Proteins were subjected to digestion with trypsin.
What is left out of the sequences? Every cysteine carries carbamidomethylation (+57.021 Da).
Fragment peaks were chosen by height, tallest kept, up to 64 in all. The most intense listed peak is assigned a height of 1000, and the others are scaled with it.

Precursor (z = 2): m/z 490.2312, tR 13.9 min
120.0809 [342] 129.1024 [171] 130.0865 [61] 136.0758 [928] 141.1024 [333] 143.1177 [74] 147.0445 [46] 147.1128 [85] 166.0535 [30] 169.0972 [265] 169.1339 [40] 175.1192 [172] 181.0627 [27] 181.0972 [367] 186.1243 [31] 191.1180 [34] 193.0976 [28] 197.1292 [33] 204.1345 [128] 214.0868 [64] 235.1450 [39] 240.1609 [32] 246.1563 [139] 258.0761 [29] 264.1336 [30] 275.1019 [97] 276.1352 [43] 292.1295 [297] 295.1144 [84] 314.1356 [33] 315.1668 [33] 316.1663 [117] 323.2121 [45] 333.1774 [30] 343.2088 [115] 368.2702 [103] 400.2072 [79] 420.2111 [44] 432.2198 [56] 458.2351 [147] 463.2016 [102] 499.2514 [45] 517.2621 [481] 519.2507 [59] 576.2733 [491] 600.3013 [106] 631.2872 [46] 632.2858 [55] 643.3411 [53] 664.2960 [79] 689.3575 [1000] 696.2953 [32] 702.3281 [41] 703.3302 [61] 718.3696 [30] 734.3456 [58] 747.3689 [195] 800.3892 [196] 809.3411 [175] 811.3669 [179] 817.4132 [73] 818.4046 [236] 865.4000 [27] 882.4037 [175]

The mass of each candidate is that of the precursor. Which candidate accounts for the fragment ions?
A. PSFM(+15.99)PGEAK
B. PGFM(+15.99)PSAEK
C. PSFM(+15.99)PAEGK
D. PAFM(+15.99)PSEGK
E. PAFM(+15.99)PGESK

Answer: D, PAFM(+15.99)PSEGK. Compare the matched b and y ions: 2 for A, 2 for B, 4 for C, 11 for D and 9 for E.

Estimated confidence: 99%
Annotation:
ion	m/z
y1	147.1128
y2	204.1345
y3	333.1774
y4	420.2111
y5	517.2621
y6	664.2960
y7	811.3669
y8	882.4037
b2	169.0972
b3	316.1663
b4	463.2016
y1-H2O	129.1024
y1-NH3	130.0865
y2-H2O	186.1243
y3-H2O	315.1668
y5-H2O	499.2514
y6-CH4SO	600.3013
y7-CH4SO	747.3689
y8-CH4SO	818.4046
a2	141.1024
p-CH4SO 2+	458.2351
int PSE	314.1356
immonium F	120.0809